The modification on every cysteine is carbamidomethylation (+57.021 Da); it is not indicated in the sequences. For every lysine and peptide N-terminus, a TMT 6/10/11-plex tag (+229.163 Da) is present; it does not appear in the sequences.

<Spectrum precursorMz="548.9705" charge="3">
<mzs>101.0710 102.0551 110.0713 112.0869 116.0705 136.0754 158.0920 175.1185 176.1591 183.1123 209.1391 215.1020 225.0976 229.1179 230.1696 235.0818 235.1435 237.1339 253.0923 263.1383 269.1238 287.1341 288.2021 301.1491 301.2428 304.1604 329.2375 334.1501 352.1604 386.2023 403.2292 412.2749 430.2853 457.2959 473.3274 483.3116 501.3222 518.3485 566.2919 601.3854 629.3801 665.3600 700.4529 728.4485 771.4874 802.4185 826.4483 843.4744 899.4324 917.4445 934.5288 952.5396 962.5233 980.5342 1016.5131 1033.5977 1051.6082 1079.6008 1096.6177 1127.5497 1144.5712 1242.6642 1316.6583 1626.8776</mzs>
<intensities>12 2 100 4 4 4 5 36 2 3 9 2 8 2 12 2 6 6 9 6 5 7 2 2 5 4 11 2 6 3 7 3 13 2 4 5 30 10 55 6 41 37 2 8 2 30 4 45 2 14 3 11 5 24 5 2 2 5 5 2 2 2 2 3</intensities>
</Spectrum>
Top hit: VTAQVDHVYVER, confident, 99%
Mods: only the fixed ones
Elemental formula: C70[13C]4H118N19[15N]O22
Calculated mass: 1643.8834 Da
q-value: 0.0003
Protein match: Uncharacterized protein (NEMVEDRAFT_v1g197457, A7RI46)
Species: Nematostella vectensis
Observed mass: 1643.890 Da
Stretches of unproven order: none
Peak identities:
- y1, 175.12
- y2, 304.16
- y3, 403.23
- y4, 566.29
- y5, 665.36
- y6, 802.42
- y7, 917.44
- y8, 1016.51
- y9, 1144.57
- y11, 1316.66
- b1, 329.24
- b2, 430.29
- b3, 501.32
- b4, 629.38
- b5, 728.45
- b6, 843.47
- b7, 980.53
- b8, 1079.60
- b9, 1242.66
- y1-17, 158.09
- y2-17, 287.13
- y3-17, 386.20
- y7-18, 899.43
- y9-17, 1127.55
- b2-18, 412.27
- b3-18, 483.31
- b6-17, 826.45
- b7-18, 962.52
- a1, 301.24
- a3, 473.33
- a4, 601.39
- a5, 700.45
- a7, 952.54
- a8, 1051.61
- internal HV-28, 209.14
- internal VD, 215.10
- internal DH-28, 225.10
- internal VE, 229.12
- internal VY-28, 235.14
- internal HV, 237.13
- internal DH, 253.09
- internal VY, 263.14
- internal TAQ, 301.15
- internal VDH, 352.16
- Q immonium, 101.07
- E immonium, 102.06
- H immonium, 110.07
- R-17 immonium, 112.09
- Y immonium, 136.08
- intact tag, 230.17

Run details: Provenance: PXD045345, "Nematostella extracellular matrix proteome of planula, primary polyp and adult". This one is from Nematostella vectensis. Conditions of this sample: material: decellularized mesoglea (extracellular matrix). Proteins were subjected to digestion with trypsin. The mass spectrometer was Q Exactive.